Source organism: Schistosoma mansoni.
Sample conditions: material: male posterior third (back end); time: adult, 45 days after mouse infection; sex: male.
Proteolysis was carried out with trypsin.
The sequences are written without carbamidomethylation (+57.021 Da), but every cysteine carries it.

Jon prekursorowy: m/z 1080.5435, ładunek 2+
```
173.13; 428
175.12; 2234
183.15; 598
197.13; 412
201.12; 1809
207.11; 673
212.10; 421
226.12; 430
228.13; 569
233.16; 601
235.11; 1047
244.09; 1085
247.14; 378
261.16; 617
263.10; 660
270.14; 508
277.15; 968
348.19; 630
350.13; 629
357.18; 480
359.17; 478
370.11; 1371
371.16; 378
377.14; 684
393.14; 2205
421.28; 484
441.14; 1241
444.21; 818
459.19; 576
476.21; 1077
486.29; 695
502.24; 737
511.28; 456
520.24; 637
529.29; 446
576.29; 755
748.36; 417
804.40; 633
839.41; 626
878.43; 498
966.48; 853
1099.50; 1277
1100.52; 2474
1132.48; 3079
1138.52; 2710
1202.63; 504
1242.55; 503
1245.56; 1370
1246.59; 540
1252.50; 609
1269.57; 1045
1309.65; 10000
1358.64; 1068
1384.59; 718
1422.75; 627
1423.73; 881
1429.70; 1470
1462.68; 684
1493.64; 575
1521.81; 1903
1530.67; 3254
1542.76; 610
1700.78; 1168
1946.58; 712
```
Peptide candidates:
1. YNDFVVIPLPYPGSEFFR	0.90
Calculated mass: 2159.0728 Da
Mass error: -0.2 ppm
Share of listed intensity explained: 31%
Cleavages seen: 7 of 17
Measured neutral mass: 2159.072 Da
Order not shown by the fragments: Y1-D3, F4-V5, P8-L9, P10-Y11, P12-F17
Peaks accounted for: y1 (175.12); internal PGSE (371.16); internal NDF (377.14); b3 (393.14); internal IPLP (421.28); internal NDFV (476.21); y7 (839.41); y9 (1099.50); y11 (1309.65); y12 (1422.75); y13 (1521.81)